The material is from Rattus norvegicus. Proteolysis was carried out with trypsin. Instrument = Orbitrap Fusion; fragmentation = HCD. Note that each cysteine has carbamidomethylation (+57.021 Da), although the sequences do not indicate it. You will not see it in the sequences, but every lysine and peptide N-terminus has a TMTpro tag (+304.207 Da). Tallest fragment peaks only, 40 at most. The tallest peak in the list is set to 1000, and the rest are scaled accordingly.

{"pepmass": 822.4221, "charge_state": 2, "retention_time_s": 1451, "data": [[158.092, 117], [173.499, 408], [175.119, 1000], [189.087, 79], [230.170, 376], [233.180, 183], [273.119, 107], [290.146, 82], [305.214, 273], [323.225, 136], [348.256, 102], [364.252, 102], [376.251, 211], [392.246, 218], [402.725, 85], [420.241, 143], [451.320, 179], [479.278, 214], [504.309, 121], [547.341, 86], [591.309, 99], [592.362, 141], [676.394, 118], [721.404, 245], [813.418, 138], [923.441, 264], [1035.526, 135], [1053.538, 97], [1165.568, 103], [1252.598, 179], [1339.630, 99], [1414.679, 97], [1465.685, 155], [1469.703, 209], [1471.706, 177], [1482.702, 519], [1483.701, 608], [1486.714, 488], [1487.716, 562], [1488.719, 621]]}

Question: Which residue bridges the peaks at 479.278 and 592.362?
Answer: The residue matching the gap of 113.084 is leucine or isoleucine (L/I), residue mass 113.084.

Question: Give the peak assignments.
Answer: 175.119 -> y1 +R; 290.146 -> y2 +D; 591.309 -> y5 +LST; 923.441 -> y9; 1165.568 -> y11 +LE; 1252.598 -> y12 +S; 392.246 -> b1 +S; 479.278 -> b2 +S; 592.362 -> b3 +L; 721.404 -> b4 +E; 1053.538 -> b8; 158.092 -> y1-NH3; 273.119 -> y2-NH3; 1035.526 -> b8-H2O; 364.252 -> a1; 813.418 -> parent-H2O²⁺; 305.214 -> intact tag

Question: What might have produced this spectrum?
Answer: {"SSLETGSSLSTDR": "99%"}